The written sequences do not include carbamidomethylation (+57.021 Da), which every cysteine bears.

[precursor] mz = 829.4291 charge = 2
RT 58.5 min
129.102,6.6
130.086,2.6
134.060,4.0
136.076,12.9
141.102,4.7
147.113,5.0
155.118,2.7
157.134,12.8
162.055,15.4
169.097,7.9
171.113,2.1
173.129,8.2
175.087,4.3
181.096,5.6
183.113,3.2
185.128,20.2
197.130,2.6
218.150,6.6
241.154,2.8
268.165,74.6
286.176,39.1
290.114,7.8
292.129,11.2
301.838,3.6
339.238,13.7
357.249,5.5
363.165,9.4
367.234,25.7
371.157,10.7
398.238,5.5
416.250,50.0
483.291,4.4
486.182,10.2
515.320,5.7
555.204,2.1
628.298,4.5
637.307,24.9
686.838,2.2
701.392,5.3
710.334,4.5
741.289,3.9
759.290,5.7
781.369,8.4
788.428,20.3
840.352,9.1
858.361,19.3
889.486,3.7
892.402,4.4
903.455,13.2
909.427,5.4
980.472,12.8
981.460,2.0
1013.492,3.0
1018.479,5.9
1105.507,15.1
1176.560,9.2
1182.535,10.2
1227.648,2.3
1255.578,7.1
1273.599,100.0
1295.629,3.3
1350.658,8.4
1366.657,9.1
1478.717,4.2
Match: ALTVPASDN(+0.98)SWVPTAK
Confidence: 99%
Also possible: none close
Modified residues: deamidation on N9
Molecular formula: C74H116N18O25
Calculated monoisotopic mass: 1656.8359 Da
Intensity explained: 68%
Backbone bonds with an ion: 13 of 15
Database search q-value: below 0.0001
Protein match: UBA domain-containing protein (SMACR_07551, A0A8S8ZZB0)
Position in protein: 605-620
Species: Sordaria macrospora
Precursor neutral mass: 1656.844 Da
Stretches of unproven order: A1-L2, P13-T14
Peak annotations: 1273.599 y12; 268.165 b3-H2O; 416.250 y4; 286.176 b3; 367.234 b4-H2O; 637.307 y12++; 788.428 y7; 185.128 b2; 1105.507 y10; 903.455 y8; 157.134 a2; 371.157 PASD internal; 486.182 PASDN(+0.98) internal; 1176.560 y11; 169.097 PA internal; 1255.578 y12-H2O; 129.102 y1-H2O; 218.150 y2; 1018.479 y9; 515.320 y5; 398.238 y4-H2O; 701.392 y6; 147.113 y1; 141.102 PA-CO internal; 628.298 y12-H2O++; 130.086 y1-NH3; 197.130 VP internal; 686.838 y13++

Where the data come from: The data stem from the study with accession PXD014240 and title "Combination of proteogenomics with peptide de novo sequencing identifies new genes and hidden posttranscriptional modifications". In terms of species, the sample is from Sordaria macrospora. The sample: strain: R19027 (wild type); genotype: wild type; genome: PRJNA391581; material: mycelium; time: 7 days; medium: BMM liquid medium; method: trypsin digestion, pH 8. The proteins were cleaved with trypsin.